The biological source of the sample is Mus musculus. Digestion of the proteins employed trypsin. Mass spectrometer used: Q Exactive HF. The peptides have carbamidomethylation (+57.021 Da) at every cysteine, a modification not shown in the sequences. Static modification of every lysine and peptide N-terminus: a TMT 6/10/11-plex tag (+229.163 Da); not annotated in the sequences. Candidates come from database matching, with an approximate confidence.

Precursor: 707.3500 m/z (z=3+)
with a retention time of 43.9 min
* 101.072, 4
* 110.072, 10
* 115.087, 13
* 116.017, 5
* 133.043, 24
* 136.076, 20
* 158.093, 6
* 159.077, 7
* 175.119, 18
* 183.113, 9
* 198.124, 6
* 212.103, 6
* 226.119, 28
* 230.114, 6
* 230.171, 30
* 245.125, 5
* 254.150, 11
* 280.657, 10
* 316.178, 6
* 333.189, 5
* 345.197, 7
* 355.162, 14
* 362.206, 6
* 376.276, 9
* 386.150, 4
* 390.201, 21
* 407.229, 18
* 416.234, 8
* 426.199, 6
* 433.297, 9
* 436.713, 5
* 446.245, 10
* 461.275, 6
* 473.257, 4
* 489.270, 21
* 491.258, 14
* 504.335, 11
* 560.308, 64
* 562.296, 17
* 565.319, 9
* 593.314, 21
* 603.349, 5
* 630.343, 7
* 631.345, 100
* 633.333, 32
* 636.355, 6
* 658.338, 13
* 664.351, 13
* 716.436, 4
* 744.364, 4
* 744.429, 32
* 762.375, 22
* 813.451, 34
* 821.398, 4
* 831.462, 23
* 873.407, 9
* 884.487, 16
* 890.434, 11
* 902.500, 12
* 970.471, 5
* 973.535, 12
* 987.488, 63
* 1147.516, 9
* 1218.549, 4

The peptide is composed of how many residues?
19 amino acid residues.

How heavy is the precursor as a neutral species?
2119.028 Da, calculated as (m/z − 1.00728) × 3.

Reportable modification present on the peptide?
No, none.

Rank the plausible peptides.
CVAALSAACPQEAAGTASR (90%)

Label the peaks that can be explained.
- imm(Q), 101.072
- imm(C(cam)), 133.043
- y1-NH3, 158.093
- internal-SA, 159.077
- y1, 175.119
- internal-PQ-CO, 198.124
- internal-SAA-H2O, 212.103
- internal-PQ, 226.119
- internal-SAA, 230.114
- tag ion, 230.171
- y2-NH3, 245.125
- y3, 333.189
- internal-PQE, 355.162
- a1, 362.206
- internal-CPQ, 386.150
- b1, 390.201
- internal-PQEA, 426.199
- y9-H2O²⁺, 436.713
- a2, 461.275
- b2, 489.270
- y5, 491.258
- b3, 560.308
- y6, 562.296
- a4, 603.349
- b4, 631.345
- y7, 633.333
- a5, 716.436
- y8-H2O, 744.364
- b5, 744.429
- y8, 762.375
- b6-H2O, 813.451
- b6, 831.462
- y9-NH3, 873.407
- b7-H2O, 884.487
- y9, 890.434
- b7, 902.500
- b8, 973.535
- y10, 987.488
- y11, 1147.516
- y12, 1218.549
Probable co-eluting peptide: GDAGQYTCYASNVAGK (3+, m/z 707.36): y1 376.276, y2 433.297, b3 473.257, y3 504.335, b5 658.338, b6 821.398